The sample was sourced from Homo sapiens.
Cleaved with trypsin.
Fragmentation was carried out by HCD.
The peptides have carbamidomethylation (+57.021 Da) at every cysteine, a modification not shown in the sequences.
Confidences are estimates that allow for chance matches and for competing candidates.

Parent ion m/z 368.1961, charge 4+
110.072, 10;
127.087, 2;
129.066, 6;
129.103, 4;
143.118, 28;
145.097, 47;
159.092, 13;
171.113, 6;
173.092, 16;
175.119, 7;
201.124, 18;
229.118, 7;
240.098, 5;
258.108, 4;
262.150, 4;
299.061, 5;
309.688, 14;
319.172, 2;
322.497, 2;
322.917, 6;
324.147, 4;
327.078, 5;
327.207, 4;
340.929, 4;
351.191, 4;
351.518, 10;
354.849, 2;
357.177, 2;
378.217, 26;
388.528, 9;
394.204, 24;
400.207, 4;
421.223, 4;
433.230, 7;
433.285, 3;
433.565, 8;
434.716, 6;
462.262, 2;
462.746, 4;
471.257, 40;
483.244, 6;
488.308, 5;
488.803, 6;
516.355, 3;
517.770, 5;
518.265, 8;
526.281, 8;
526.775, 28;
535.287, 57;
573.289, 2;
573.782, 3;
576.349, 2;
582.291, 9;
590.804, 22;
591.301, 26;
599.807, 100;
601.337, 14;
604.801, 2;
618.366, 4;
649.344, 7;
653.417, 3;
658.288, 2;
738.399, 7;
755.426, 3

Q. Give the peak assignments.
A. y1 (175.119), y2 (262.150), y5 (618.366), y5++ (309.688), y6 (755.426), y6++ (378.217), y7++ (471.257), y8++ (535.287), y9++ (599.807), y9+++ (400.207), y10++ (649.344), y10+++ (433.230), b2 (173.092), y5-NH3 (601.337), y6-NH3 (738.399), y7-NH3++ (462.746), y8-H2O++ (526.281), y8-NH3++ (526.775), y9-H2O++ (590.804), a2 (145.097), internal AV-CO (143.118), internal AV (171.113), internal SL (201.124), internal VE (229.118), internal EQ-H2O (240.098), internal EQ (258.108), internal WH (324.147), internal VEQ (357.177), H immonium (110.072), W immonium (159.092), y10+++ isotope (433.565), y9-H2O++ isotope (591.301)

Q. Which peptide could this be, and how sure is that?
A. TAVEQWHSLRSR, probability 99%

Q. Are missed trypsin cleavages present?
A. 1, on the C-terminal side of R10.

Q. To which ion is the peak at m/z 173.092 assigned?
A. The ion at m/z 173.092 is b2, corresponding to the first 2 residues (TA), charge 1+.

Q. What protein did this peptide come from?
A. Synaptotagmin-17 (SYT17, Q9BSW7), residues 449 to 460.